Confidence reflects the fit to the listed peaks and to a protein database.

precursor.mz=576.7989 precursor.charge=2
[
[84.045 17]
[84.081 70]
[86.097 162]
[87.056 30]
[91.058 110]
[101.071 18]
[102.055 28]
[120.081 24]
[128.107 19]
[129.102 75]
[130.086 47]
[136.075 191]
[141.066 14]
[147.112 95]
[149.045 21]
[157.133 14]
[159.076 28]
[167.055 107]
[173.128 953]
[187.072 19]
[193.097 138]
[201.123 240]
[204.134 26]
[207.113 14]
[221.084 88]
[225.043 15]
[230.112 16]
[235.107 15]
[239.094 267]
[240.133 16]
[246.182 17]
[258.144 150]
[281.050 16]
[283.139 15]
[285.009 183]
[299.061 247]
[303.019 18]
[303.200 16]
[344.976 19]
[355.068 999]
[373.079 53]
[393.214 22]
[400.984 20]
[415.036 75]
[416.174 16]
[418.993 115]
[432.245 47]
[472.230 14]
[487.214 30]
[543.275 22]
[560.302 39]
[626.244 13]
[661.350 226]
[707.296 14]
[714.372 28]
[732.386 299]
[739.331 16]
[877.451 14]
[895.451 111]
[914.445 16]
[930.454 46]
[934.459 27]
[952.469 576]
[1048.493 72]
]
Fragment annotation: 147.112 (y1 +K) | 246.182 (y2 +V) | 432.245 (y3 +E[Carbamidomethyl]) | 560.302 (y4 +Q) | 661.350 (y5 +T) | 732.386 (y6 +A) | 895.451 (y7 +Y) | 952.469 (y8 +G) | 201.123 (b2 +SL) | 258.144 (b3 +G) | 129.102 (y1-H2O) | 130.086 (y1-NH3) | 543.275 (y4-NH3) | 714.372 (y6-H2O) | 934.459 (y8-H2O) | 240.133 (b3-H2O) | 173.128 (a2) | 207.113 (YA-CO internal) | 230.112 (TQ internal) | 235.107 (YA internal) | 416.174 (TQE[Carbamidomethyl] internal) | 487.214 (ATQE[Carbamidomethyl] internal) | 84.045 (Imm-Q-NH3) | 84.081 (Imm-K-NH3) | 86.097 (Imm-L/I) | 101.071 (Imm-Q) | 136.075 (Imm-Y)
Proposed sequence: SLGYATQE[Carbamidomethyl]VK - 75%; none of these - 25%
Observed mass: 1151.583 Da

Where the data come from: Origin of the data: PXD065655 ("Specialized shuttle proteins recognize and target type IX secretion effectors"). This one is from Flavobacterium johnsoniae. Sample conditions: strain: CJ1827 (streptomycin-resistant derivative of ATCC 17061); material: cell lysate; medium: Casitone Yeast Extract (CYE); extract: anti-GFP co-immunoprecipitation after DSSO cross-linking. Proteins were subjected to digestion with trypsin. Run on Q Exactive Plus. The peak lists were processed by MaxQuant, which moves fragments of known charge to their 1+ m/z.